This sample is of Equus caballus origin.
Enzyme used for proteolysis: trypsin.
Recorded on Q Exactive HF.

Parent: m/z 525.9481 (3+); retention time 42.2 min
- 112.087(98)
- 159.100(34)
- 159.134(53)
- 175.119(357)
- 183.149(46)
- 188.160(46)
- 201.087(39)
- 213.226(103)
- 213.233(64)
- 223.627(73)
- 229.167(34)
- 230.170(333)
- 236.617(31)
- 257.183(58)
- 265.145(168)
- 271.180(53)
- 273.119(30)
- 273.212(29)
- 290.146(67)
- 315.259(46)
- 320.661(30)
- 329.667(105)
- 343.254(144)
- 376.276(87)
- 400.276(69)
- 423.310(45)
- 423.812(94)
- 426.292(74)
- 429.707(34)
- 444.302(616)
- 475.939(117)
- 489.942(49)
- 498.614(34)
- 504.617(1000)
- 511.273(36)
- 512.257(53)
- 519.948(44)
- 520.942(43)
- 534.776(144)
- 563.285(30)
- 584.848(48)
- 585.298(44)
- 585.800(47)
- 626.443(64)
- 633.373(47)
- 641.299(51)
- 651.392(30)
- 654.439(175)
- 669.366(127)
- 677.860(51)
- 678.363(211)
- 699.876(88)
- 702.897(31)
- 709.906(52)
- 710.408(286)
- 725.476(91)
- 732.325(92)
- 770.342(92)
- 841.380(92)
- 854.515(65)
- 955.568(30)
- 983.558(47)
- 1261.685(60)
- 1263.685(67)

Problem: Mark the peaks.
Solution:
| m/z | ion |
|---|---|
| 112.087 | immonium R-NH3 |
| 175.119 | y1 |
| 223.627 | y3++ |
| 230.170 | whole tag |
| 273.119 | y2-NH3 |
| 290.146 | y2 |
| 315.259 | a1 |
| 343.254 | b1 |
| 426.292 | b2-H2O |
| 444.302 | b2 |
| 504.617 | prec-CH4SO+++ |
| 519.948 | prec-H2O+++ |
| 626.443 | a4 |
| 654.439 | b4 |
| 725.476 | b5 |
| 854.515 | b6 |
| 955.568 | a7 |
| 983.558 | b7 |

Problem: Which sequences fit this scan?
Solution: (tmt)-LTPLAEEM(ox)RDR [0.99]

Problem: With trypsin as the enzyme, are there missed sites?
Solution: 1 skipped, after R9.

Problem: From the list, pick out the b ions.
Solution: b1, b2, b4, b5, b6 and b7.